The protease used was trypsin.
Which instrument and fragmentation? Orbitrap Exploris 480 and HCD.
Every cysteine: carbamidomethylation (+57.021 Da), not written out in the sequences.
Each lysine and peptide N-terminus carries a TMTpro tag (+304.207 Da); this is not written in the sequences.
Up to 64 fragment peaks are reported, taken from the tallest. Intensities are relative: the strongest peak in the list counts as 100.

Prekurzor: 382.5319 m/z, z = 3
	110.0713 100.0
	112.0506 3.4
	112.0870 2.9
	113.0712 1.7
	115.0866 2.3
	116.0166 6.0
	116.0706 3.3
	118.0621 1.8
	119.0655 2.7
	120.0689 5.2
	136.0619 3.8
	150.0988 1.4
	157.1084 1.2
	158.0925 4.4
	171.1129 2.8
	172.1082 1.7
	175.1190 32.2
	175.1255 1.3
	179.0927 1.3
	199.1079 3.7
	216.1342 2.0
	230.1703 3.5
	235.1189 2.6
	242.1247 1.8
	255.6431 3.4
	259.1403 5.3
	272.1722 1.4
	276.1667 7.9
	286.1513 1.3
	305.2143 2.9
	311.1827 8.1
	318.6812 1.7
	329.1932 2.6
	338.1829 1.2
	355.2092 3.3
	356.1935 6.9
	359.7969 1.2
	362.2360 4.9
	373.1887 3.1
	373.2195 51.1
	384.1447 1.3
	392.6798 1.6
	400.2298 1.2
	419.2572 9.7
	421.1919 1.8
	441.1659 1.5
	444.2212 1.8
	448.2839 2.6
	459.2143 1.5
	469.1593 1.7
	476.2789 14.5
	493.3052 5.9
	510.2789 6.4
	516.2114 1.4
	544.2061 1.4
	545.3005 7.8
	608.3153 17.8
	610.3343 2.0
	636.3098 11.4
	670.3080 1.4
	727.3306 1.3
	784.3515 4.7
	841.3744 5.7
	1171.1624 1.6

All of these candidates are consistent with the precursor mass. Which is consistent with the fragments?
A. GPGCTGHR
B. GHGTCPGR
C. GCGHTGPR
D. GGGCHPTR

Final answer: D, GGGCHPTR. How many b and y ions match? 4 for A, 5 for B, 6 for C and 13 for D.

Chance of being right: 0.99
Peak assignments: 110.0713 Imm-H, 112.0870 Imm-R-NH3, 157.1084 y1-H2O, 158.0925 y1-NH3, 171.1129 int(PT-CO), 175.1190 y1, 199.1079 int(PT), 235.1189 int(HP), 255.6431 y4++, 259.1403 y2-NH3, 276.1667 y2, 305.2143 intact tag, 355.2092 y3-H2O, 356.1935 y3-NH3, 362.2360 b1, 373.2195 y3, 392.6798 y7++, 419.2572 b2, 448.2839 a3, 476.2789 b3, 510.2789 y4, 608.3153 a4, 636.3098 b4, 670.3080 y5, 727.3306 y6, 784.3515 y7